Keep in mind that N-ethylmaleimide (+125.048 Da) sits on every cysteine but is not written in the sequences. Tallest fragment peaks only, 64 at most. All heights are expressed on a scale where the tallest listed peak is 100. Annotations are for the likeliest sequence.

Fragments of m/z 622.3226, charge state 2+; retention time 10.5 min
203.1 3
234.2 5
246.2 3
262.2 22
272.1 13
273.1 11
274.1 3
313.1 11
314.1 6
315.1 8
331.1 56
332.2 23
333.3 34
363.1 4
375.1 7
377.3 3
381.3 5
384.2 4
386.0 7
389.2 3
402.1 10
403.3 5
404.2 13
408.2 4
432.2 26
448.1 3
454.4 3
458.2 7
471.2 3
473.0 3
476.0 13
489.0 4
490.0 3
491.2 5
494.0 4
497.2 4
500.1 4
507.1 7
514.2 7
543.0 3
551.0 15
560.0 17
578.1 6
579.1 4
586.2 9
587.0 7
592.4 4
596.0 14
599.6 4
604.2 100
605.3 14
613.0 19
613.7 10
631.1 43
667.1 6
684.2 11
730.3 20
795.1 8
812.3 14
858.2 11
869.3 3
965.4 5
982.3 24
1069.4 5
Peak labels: 262.2 = y2+, 375.1 = y3+, 432.2 = y4+, 560.0 = y5+, 631.1 = y6+, 730.3 = y7+, 858.2 = y8+, 551.0 = y10++, 386.0 = b4+, 514.2 = b5+, 684.2 = b7+, 812.3 = b8+, 869.3 = b9+, 982.3 = b10+, 1069.4 = b11+, 543.0 = y5-NH3+, 497.2 = b5-NH3+, 667.1 = b7-NH3+, 795.1 = b8-NH3+, 965.4 = b10-NH3+
Best candidate: AANEQVAQGISR
Match confidence: 99%
Monoisotopic mass: 1242.6317 Da
Mass error: -0.8 ppm
Backbone bonds with an ion: 9 of 11
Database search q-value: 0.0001

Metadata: Enzyme: trypsin. Instrument used: Orbitrap Fusion Lumos. Fragmentation used: CID. The fragment scans are low resolution (about ±0.5 m/z).